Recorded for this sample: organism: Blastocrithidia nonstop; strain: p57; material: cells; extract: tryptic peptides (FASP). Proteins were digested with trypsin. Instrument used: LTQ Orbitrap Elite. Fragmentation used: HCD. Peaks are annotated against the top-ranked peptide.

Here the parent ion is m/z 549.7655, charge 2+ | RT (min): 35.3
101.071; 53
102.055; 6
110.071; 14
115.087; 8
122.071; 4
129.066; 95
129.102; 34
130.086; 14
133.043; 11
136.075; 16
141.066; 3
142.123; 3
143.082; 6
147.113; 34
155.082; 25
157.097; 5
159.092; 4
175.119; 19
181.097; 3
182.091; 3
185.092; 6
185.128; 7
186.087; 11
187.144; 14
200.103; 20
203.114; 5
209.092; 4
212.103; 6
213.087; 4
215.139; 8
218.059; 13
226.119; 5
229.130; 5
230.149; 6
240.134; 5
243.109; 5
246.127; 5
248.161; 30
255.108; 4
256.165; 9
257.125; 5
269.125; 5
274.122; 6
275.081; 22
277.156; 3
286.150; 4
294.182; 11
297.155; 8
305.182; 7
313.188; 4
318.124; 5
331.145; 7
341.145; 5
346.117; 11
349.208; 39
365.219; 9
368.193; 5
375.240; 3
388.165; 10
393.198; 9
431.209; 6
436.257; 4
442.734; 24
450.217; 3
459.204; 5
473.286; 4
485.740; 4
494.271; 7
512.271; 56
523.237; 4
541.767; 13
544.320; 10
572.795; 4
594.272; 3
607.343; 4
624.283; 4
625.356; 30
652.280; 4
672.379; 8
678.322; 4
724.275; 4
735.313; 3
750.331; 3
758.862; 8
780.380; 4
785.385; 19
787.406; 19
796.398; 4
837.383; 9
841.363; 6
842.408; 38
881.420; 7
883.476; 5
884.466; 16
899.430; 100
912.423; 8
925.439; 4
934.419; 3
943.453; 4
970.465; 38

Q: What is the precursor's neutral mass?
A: That works out to 1097.516 Da: (m/z − 1.00728) × 2.

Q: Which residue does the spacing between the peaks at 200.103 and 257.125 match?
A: With a residue mass of 57.021, glycine (G) matches the gap of 57.022.

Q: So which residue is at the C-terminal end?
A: Lysine, i.e. K.

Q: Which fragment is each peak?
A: 147.113 y1, 248.161 y2, 349.208 y3, 512.271 y4, 625.356 y5, 785.385 y6, 393.198 y6^2+, 842.408 y7, 899.430 y8, 450.217 y8^2+, 970.465 y9, 485.740 y9^2+, 129.066 b2, 200.103 b3, 257.125 b4, 750.331 b8, 129.102 y1-H2O, 130.086 y1-NH3, 230.149 y2-H2O, 607.343 y5-H2O, 881.420 y8-H2O, 182.091 b3-H2O, 101.071 a2, 229.130 a4, 115.087 AA-CO internal, 143.082 AA internal, 186.087 AGG internal, 218.059 GC[Carbamidomethyl] internal, 246.127 C[Carbamidomethyl]I-CO internal, 274.122 C[Carbamidomethyl]I internal, 275.081 GGC[Carbamidomethyl] internal, 277.156 IY internal, 331.145 GC[Carbamidomethyl]I internal, 346.117 AGGC[Carbamidomethyl] internal, 388.165 GGC[Carbamidomethyl]I internal, 133.043 immonium C(cam), 136.075 immonium Y

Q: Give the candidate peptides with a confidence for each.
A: GAAGGC[Carbamidomethyl]IYTTK
Conf.: high, 99%

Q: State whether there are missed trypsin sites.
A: There are none.

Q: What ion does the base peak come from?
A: m/z 899.430: y8, the last 8 residues (GGCIYTTK), charge 1+.